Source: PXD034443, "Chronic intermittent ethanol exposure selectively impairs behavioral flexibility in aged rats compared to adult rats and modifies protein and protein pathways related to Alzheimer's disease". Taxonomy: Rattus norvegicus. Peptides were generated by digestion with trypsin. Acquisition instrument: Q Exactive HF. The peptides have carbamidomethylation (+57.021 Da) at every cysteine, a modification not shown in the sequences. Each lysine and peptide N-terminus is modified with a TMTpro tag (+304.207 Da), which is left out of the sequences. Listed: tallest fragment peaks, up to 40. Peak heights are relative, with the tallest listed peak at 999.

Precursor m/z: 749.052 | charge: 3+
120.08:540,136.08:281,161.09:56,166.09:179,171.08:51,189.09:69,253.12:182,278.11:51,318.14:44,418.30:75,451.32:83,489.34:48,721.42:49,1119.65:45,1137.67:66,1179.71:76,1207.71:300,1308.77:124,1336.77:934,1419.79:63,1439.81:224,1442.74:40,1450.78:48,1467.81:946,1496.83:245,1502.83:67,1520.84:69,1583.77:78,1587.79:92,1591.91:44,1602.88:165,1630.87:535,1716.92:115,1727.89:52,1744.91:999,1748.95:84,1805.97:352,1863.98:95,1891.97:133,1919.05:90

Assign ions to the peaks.
| m/z | ion |
|---|---|
| 120.08 | F immonium |
| 136.08 | Y immonium |
| 161.09 | internal-TS-28 |
| 166.09 | y1 |
| 171.08 | internal-TS-18 |
| 189.09 | internal-TS |
| 253.12 | y2 |
| 278.11 | internal-YN |
| 418.30 | b1 |
| 489.34 | b2 |
| 1119.65 | b8-18 |
| 1137.67 | b8 |
| 1308.77 | a10 |
| 1336.77 | b10 |
| 1439.81 | a11 |
| 1450.78 | b11-17 |
| 1467.81 | b11 |
| 1602.88 | a12 |
| 1630.87 | b12 |
| 1716.92 | a13 |
| 1727.89 | b13-17 |
| 1744.91 | b13 |
| 1863.98 | a14 |
| 1891.97 | b14 |

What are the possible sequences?
IAPRPPNSAQMYNFTSF 0.99

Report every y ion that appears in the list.
y1 and y2.

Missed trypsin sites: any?
No missed cleavages.